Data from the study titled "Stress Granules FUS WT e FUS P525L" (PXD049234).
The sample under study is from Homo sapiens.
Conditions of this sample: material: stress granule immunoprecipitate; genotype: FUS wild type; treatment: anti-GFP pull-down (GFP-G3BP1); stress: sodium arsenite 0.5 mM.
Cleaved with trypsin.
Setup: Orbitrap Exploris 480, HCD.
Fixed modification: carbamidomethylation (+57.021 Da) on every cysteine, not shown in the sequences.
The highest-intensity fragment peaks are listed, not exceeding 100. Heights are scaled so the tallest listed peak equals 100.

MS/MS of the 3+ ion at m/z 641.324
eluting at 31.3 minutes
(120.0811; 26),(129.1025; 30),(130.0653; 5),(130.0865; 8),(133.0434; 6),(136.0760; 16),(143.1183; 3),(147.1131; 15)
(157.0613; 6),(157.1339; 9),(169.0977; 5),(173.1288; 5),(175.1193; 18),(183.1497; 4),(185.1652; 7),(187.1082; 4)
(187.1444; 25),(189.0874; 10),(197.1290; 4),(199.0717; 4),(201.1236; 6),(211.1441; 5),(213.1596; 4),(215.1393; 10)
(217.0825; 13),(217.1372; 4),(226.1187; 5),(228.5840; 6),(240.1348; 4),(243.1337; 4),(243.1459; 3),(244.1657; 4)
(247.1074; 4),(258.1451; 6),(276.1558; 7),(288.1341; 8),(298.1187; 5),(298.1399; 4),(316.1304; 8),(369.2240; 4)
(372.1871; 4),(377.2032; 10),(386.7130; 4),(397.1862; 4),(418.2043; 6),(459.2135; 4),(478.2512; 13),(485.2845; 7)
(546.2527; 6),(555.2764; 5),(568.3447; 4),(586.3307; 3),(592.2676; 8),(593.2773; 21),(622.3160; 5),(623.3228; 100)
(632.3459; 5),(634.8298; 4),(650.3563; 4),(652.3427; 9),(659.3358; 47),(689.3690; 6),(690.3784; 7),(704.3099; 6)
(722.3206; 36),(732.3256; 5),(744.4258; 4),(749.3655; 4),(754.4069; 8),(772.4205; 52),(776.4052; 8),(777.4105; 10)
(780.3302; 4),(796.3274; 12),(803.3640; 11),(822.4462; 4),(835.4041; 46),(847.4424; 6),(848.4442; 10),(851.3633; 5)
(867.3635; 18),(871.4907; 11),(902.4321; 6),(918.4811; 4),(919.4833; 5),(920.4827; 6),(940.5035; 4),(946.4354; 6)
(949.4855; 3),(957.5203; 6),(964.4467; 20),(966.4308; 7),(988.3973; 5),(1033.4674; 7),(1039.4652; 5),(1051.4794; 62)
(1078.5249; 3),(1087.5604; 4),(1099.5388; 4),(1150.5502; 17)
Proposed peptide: NKESSLLVSELEDTTEK
Confidence: near certain
Modified residues: none
Formula: C80H136N20O34
Theoretical neutral mass: 1920.9528 Da
Bond coverage: 14 of 16
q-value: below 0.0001
Ions assigned: 147.1131 y(1) | 276.1558 y(2) | 377.2032 y(3) | 478.2512 y(4) | 593.2773 y(5) | 722.3206 y(6) | 835.4041 y(7) | 418.2043 y(7)++ | 964.4467 y(8) | 1051.4794 y(9) | 1150.5502 y(10) | 243.1459 b(2) | 372.1871 b(3) | 546.2527 b(5) | 659.3358 b(6) | 772.4205 b(7) | 386.7130 b(7)++ | 871.4907 b(8) | 1087.5604 b(10) | 129.1025 y(1)-H2O | 130.0865 y(1)-NH3 | 258.1451 y(2)-H2O | 288.1341 y(5)-H2O++ | 704.3099 y(6)-H2O | 946.4354 y(8)-H2O | 1033.4674 y(9)-H2O | 226.1187 b(2)-NH3 | 754.4069 b(7)-H2O | 940.5035 b(9)-H2O | 744.4258 a(7) | 169.0977 int. VS-H2O | 173.1288 int. SL-CO | 185.1652 int. LV-CO | 187.1082 int. VS | 189.0874 int. ES-CO | 199.0717 int. ES-H2O | 201.1236 int. SL | 213.1596 int. LV | 215.1393 int. EL-CO | 217.0825 int. ES | 243.1337 int. EL